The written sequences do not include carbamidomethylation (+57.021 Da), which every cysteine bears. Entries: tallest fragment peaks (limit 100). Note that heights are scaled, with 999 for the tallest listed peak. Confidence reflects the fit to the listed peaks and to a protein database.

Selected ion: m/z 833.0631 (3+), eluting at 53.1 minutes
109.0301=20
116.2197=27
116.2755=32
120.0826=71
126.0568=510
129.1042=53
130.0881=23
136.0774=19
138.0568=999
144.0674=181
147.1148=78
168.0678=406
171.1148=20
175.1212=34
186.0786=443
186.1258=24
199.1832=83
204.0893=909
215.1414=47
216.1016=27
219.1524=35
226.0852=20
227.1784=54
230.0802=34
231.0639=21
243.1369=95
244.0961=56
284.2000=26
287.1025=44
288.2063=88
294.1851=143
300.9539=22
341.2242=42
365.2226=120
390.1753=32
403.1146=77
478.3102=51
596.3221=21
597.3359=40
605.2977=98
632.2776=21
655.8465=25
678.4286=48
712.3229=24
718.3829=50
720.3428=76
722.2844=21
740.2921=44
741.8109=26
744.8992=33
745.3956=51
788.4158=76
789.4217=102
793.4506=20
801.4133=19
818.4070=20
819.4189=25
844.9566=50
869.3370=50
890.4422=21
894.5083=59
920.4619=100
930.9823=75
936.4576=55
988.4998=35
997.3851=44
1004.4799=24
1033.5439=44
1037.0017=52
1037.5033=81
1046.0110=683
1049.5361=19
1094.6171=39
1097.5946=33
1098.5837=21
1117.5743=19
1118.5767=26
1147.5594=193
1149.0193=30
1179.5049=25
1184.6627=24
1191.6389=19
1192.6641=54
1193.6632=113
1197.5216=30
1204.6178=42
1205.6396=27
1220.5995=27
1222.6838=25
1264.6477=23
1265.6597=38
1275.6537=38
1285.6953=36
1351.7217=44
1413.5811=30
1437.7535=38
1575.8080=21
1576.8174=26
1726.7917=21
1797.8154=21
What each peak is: HexNAc fragment at 138.0568 | HexNAc at 204.0893 | Y0++ at 1046.0110 | HexNAc-H2O at 186.0786 | HexNAc-2H2O at 168.0678 | Y1++ at 1147.5594 | HexNAc fragment at 144.0674 | y2 at 294.1851 | y3 at 365.2226 | internal-LL-CO at 199.1832 | y1 at 147.1148 | b4 at 403.1146 | y14++ at 788.4158 | y17++ at 930.9823 | immonium F at 120.0826 | y8 at 894.5083 | internal-LL at 227.1784 | y1-H2O at 129.1042 | y13++ M+1 at 745.3956 | y4 at 478.3102 | y15++ at 844.9566 | b8 at 869.3370 | y6 at 678.4286 | internal-IT at 215.1414 | b9 at 997.3851 | b7 at 740.2921 | y12 at 1351.7217 | y10 at 1094.6171 | y18++ at 988.4998 | y13++ at 744.8992 | b11 at 1197.5216 | b13 at 1413.5811 | y11-NH3 at 1205.6396 | internal-QS at 216.1016 | b14-H2O++ at 741.8109 | y14 M+1 at 1576.8174 | b11-H2O at 1179.5049 | y11 at 1222.6838 | y1-NH3 at 130.0881 | b17 at 1797.8154 | b16 at 1726.7917 | b2 at 231.0639 | b7-H2O at 722.2844 | y14 at 1575.8080 | y7 at 793.4506
Interpretation: DDGDISHEQSITDSLLAFK plus O-linked sugar of composition HexNAc2 (+406.159 Da), site not determined, probability 0.90
Precursor neutral mass: 2496.167 Da

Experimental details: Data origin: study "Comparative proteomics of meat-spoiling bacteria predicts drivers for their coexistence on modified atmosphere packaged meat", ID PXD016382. Conditions of this sample: material: bacterial cells; medium: meat simulation medium; time: exponential growth phase. Digestion was done with trypsin. Which instrument and fragmentation? Q Exactive HF-X and HCD.